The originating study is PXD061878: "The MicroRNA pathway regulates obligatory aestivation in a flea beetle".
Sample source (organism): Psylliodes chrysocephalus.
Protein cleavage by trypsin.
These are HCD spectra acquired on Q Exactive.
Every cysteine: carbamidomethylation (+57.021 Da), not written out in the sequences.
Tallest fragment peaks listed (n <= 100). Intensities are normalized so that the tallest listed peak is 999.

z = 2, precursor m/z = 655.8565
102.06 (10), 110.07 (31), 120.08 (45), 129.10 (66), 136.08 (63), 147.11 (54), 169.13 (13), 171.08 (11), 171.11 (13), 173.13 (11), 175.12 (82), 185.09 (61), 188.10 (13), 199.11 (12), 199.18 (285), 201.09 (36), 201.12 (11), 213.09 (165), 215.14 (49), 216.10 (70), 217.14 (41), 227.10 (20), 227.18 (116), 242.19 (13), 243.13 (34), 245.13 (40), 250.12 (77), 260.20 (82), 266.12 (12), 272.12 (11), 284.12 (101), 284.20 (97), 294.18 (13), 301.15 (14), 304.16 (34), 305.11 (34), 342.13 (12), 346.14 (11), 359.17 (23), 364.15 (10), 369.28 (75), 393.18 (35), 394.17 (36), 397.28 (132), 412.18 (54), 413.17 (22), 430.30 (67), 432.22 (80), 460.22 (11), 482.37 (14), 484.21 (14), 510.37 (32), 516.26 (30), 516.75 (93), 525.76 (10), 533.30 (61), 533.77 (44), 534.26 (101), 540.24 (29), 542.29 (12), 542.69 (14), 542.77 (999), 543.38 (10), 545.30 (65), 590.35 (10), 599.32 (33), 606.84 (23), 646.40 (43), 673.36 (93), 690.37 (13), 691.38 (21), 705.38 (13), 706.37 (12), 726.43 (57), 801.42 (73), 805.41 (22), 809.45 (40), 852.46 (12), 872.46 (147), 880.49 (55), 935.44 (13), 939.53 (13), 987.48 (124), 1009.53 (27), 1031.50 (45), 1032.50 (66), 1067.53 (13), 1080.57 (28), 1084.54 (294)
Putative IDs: {"LLPDAQQLQER": "99%"}
PTMs: none; Calculated mass: 1309.6990 Da; Explained intensity: 57%; Bonds covered: 10 of 10; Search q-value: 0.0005; Measured neutral mass: 1309.698 Da
What each peak is: [(102.06, "imm E"), (175.12, "y1"), (185.09, "internal PD-CO"), (199.18, "a2"), (213.09, "internal PD"), (227.18, "b2"), (284.12, "internal PDA"), (304.16, "y2"), (412.18, "internal PDAQ"), (432.22, "y3"), (533.77, "y9-H2O²⁺"), (534.26, "y9-NH3²⁺"), (540.24, "internal PDAQQ"), (542.77, "y9²⁺"), (545.30, "y4"), (599.32, "y10²⁺"), (673.36, "y5"), (801.42, "y6"), (872.46, "y7"), (987.48, "y8"), (1084.54, "y9")]